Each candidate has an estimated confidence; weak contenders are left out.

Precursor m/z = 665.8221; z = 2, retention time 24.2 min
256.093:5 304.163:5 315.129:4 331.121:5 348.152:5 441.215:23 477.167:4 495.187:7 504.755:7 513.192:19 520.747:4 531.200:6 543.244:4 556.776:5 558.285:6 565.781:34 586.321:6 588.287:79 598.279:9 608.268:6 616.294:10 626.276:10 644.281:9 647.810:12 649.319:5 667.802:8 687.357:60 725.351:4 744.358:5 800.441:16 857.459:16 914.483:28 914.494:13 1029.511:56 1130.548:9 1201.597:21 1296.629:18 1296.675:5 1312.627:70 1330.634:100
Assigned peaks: y2 +ER 304.163, y3 +H 441.215, y4 +F 588.287, y5 +V 687.357, y6 +L 800.441, y7 +G 857.459, y8 +G 914.483, y9 +D 1029.511, y10 +T 1130.548, y10^2+ 565.781, y11 +A 1201.597, b6 531.200, b7 +L 644.281, y10-18^2+ 556.776, b6-18 513.192, b7-18 626.276, b8-18 725.351, a7 616.294, p 1330.634, int. TDGG 331.121
Potential peptides:
1. EATDGGLVFHER 99%
Chemical formula: C57H87N17O20; Calculated monoisotopic mass: 1329.6313 Da; Share of listed intensity explained: 72%; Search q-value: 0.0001; Protein match: Limonene-1,2-epoxide hydrolase (CCNA_03056, A0A0H3CC86); Protein's organism: Caulobacter vibrioides; Order taken from the database: E11-R12

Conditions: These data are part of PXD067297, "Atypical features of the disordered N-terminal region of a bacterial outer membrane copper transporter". The specimen is from Caulobacter vibrioides NA1000. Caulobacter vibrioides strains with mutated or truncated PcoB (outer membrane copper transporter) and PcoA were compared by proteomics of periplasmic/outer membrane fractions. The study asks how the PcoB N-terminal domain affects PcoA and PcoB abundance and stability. Sample details: strain: NA1000; medium: PYE. The sample was digested using trypsin. Spectra from timsTOF Pro.